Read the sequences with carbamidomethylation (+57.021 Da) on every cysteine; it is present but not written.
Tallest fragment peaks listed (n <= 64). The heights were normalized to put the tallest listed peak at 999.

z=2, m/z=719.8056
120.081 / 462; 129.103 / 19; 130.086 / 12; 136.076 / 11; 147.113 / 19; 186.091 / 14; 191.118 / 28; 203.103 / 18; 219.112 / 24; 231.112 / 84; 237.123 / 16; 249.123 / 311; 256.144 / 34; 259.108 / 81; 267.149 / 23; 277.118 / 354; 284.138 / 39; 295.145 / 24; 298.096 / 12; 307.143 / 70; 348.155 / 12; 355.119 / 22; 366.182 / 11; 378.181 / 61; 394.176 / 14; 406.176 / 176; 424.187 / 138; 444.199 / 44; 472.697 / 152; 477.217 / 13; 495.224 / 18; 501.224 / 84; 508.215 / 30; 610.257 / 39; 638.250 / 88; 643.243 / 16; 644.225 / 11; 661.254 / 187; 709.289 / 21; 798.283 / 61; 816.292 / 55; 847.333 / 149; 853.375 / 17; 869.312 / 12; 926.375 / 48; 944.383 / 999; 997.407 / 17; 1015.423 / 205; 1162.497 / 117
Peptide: EFFAPWCGHCK
Certainty: 99%
Formula: C66H87N17O16S2 | Precursor error: +0.6 ppm | Protein: Protein disulfide-isomerase (SMACR_00384, A0A8S8ZR77) | Location: 44-54 | Species: Sordaria macrospora | Order not shown by the fragments: E1-F2
Annotated peaks: y7 944.383, immonium F 120.081, b2 277.118, a2 249.123, y8 1015.423, y5 661.254, b3-H2O 406.176, y7++ 472.697, y6 847.333, b3 424.187, y9 1162.497, int(PWCGH) 638.250, y4 501.224, b2-H2O 259.108, y2 307.143, int(PWCGHC) 798.283, y3 444.199, int(PW) 284.138, int(PW-CO) 256.144, y8++ 508.215, int(FA-CO) 191.118, int(FA) 219.112, int(FF) 295.145, int(FF-CO) 267.149, int(CGH) 355.119, y1 147.113, y1-H2O 129.103, b4 495.224, b4-H2O 477.217, int(HC) 298.096, y1-NH3 130.086, y5-NH3 644.225, int(FFA) 366.182

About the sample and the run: Sample source (organism): Sordaria macrospora. Sample details: strain: R19027 (wild type); genotype: wild type; genome: PRJNA391581; material: mycelium; time: 7 days; medium: BMM liquid medium; method: trypsin digestion, pH 8. Digestion protease: trypsin.